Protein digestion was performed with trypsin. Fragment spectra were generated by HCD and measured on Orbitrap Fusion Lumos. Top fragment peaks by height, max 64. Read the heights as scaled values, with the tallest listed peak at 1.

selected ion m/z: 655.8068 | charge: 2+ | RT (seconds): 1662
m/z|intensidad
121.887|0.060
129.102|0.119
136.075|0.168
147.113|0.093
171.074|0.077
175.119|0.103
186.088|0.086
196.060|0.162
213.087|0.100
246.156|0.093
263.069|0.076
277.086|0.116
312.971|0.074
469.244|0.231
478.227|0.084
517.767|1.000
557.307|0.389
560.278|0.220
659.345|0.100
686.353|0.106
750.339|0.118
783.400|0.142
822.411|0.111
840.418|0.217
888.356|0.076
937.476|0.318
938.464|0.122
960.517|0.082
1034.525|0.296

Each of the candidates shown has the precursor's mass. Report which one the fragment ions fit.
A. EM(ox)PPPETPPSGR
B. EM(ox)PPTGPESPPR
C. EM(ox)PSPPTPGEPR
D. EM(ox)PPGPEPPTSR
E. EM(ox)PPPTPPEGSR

Best fit: D
Per candidate, the matched b and y ions number 7 for A, 7 for B, 6 for C, 10 for D and 7 for E.

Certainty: secure
Fragment assignments:
m/z 175.119: y1
m/z 213.087: b2-CH4SO
m/z 277.086: b2
m/z 469.244: y9^2+
m/z 478.227: int PPGPE
m/z 517.767: y10^2+
m/z 557.307: y5
m/z 686.353: y6
m/z 783.400: y7
m/z 822.411: y8-H2O
m/z 840.418: y8
m/z 937.476: y9
m/z 1034.525: y10